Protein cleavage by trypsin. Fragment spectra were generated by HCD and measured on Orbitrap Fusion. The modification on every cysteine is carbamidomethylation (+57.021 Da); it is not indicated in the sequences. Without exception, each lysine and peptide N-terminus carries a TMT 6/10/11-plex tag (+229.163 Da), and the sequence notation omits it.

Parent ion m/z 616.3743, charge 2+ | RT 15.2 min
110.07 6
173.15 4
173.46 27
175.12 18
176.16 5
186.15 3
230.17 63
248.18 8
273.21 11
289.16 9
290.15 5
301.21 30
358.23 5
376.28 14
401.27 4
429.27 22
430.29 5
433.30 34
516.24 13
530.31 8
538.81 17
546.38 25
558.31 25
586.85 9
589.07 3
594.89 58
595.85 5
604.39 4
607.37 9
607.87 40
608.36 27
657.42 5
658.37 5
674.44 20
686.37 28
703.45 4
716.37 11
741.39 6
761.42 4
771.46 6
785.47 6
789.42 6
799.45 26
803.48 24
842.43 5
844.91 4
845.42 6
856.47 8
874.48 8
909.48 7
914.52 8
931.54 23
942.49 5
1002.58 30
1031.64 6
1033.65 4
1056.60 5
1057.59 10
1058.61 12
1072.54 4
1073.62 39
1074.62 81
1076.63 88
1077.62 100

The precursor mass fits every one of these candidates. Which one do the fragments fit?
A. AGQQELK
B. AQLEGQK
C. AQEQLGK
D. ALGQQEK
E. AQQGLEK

C; AQEQLGK.

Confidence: 0.99
Assignments:
ion	m/z
cleaved tag	230.17
a1	273.21
b1	301.21
y1	376.28
a2	401.27
b2	429.27
y2	433.30
a3	530.31
y3	546.38
b3	558.31
precursor-H2O(2+)	607.37
precursor-NH3(2+)	607.87
y4-NH3	657.42
a4	658.37
y4	674.44
b4	686.37
a5	771.46
y5-H2O	785.47
b5	799.45
y5	803.48
b6	856.47
y6-NH3	914.52
y6	931.54